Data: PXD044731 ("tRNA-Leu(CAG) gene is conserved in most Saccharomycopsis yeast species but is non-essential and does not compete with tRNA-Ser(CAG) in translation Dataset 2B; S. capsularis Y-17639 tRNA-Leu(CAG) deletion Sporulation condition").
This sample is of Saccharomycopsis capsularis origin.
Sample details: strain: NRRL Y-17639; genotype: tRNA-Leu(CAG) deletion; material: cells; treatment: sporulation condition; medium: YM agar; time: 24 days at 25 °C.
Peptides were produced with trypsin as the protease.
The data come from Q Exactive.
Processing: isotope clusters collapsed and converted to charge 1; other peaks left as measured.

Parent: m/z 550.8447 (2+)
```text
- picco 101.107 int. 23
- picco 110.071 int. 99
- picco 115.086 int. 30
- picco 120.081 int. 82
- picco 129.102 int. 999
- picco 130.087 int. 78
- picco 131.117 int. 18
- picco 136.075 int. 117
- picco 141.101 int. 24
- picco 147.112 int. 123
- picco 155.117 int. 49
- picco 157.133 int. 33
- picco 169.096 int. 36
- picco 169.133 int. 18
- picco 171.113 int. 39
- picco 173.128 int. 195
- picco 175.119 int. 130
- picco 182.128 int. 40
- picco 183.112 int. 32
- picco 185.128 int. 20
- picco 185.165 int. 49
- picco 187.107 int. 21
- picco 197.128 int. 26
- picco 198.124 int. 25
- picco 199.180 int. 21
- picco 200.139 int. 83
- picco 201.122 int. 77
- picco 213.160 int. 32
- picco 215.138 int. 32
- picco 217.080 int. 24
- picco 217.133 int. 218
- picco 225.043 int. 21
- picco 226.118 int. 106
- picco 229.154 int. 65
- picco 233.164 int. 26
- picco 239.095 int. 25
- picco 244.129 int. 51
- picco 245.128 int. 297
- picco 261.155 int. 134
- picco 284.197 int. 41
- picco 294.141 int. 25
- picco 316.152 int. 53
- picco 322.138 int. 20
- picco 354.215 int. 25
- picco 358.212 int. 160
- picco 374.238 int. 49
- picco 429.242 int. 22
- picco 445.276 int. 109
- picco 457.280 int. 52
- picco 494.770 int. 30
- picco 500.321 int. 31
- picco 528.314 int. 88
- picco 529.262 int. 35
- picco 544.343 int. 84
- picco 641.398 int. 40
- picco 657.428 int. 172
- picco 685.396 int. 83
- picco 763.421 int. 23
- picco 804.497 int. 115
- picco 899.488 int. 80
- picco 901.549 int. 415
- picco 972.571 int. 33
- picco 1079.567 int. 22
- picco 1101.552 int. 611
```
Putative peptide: KAPFIVALNK (secure, 99%)
PTMs: none; Calculated mass: 1099.6754 Da; Mass error: -0.5 ppm; Explained intensity: 50%; Bond coverage: 8 of 9; Source protein: Eukaryotic translation initiation factor 5B (DASC09_022390, A0AAV5QJK6); Residues whose order the peaks leave open: K1-A2
Peak identities:
mz,ion
101.107,a1
120.081,imm. F
129.102,y1-H2O
130.087,y1-NH3
147.112,y1
182.128,b2-H2O
183.112,b2-NH3
200.139,b2
244.129,y2-NH3
261.155,y2
284.197,IVA internal
358.212,PFI internal
374.238,y3
445.276,y4
457.280,PFIV internal
528.314,PFIVA internal
544.343,y5
641.398,PFIVAL internal
657.428,y6
804.497,y7
901.549,y8